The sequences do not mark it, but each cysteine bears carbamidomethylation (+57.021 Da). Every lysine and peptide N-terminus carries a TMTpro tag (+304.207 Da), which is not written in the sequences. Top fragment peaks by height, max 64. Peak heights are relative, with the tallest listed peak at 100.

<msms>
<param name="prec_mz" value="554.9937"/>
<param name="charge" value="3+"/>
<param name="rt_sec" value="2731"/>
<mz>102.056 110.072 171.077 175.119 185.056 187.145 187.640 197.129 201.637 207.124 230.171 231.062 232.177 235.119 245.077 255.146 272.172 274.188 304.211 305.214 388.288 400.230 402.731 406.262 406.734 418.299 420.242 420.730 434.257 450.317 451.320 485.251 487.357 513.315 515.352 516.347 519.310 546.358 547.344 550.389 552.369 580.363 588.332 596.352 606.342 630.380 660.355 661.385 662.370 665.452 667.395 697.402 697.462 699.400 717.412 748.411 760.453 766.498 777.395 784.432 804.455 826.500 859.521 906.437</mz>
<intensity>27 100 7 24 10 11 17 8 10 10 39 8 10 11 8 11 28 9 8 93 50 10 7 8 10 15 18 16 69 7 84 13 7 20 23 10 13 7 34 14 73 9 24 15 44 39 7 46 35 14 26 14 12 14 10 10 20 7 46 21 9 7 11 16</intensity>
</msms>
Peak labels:
451.32	y1 +K
580.36	y2 +E
667.40	y3 +S
804.46	y4 +H
402.73	y4++
418.30	b1 +L
546.36	b2 +Q
661.39	b3 +D
760.45	b4 +V
859.52	b5 +V
102.06	immonium E
110.07	immonium H
305.21	tag ion
Candidate sequences:
  LQDVVHSEK - near certain
Chemical formula: C61[13C]14H125N15[15N]4O22; Precursor mass error: -0.3 ppm; Bonds covered: 8 of 8; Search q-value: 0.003; Stretches of unproven order: none
Another precursor seems to contribute: EIDDENKTLTK [z=4] - b2 547.34, y2 552.37, b3 662.37, y3 665.45, y4 766.50, b4 777.40, b5 906.44

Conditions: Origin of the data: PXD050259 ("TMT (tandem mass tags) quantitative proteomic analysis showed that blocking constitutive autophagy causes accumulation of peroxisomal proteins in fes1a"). Sample origin: Arabidopsis thaliana. Experimental condition: material: seedlings; medium: MS solid medium. Digest: trypsin. Instrument = Q Exactive HF; fragmentation = HCD.